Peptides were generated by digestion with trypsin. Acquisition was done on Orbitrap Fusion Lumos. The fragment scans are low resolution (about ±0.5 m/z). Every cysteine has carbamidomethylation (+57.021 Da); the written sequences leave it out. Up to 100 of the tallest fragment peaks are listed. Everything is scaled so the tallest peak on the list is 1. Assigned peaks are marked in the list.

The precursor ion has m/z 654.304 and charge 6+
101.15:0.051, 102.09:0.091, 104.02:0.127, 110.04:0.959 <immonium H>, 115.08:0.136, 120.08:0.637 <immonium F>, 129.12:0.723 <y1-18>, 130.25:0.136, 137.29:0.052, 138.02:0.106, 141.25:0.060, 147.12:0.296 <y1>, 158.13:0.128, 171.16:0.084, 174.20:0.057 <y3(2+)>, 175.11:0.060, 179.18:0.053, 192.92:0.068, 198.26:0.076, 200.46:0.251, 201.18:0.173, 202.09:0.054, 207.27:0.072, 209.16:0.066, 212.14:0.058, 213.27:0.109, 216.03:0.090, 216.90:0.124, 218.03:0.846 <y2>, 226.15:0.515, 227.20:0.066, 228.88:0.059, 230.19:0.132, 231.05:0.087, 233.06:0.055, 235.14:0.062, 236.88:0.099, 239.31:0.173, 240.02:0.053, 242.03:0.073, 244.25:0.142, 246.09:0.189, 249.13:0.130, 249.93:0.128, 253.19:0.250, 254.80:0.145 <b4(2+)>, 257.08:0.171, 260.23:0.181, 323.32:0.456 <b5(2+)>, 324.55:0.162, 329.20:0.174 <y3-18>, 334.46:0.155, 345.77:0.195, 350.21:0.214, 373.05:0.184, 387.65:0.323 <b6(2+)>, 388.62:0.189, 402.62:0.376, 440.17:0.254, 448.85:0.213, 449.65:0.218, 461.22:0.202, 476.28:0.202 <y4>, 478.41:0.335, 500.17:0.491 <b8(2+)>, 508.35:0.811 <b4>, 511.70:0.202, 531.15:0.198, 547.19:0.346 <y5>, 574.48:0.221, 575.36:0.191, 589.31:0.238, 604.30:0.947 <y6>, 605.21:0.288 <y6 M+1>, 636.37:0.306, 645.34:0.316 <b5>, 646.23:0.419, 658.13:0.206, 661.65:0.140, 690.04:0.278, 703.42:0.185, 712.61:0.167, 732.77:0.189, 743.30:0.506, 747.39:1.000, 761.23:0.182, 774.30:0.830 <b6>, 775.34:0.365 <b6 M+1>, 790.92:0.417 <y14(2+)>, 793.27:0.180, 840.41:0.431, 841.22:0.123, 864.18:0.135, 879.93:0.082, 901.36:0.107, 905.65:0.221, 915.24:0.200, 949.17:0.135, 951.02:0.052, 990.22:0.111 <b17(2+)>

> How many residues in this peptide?
Residues: 34.

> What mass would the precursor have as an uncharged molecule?
The neutral mass is 3919.780 Da, from (m/z − 1.00728) × 6.

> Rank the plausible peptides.
DRVHHEPQLSDKVHNDAQSFDYDHDAFLGAEEAK (prob. 99%)